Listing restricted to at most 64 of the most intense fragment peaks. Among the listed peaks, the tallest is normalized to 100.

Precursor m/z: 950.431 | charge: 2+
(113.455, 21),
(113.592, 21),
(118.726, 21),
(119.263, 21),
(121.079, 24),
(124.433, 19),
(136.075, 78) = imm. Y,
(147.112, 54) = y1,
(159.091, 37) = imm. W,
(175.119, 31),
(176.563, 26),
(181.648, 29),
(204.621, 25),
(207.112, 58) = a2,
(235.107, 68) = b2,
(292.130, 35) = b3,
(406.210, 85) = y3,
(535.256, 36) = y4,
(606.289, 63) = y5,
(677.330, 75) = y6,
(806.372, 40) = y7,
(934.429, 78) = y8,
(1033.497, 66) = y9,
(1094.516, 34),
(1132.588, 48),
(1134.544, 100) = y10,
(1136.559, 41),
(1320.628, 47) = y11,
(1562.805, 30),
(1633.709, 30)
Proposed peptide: YAGSSNWTVQEAAEC[Carbamidomethyl]VK
Estimated probability: 99%
Intensity explained: 69% | Bond coverage: 12 of 16 | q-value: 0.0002 | Measured neutral mass: 1898.847 Da | Residues the ladder does not order: Y1-A2, S4-N6, C15-V16

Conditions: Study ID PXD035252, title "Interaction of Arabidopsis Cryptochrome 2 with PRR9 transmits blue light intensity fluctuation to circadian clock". Sample from Arabidopsis thaliana. Digestion: trypsin. The measurements used Orbitrap Fusion Lumos as the mass spectrometer and HCD for fragmentation.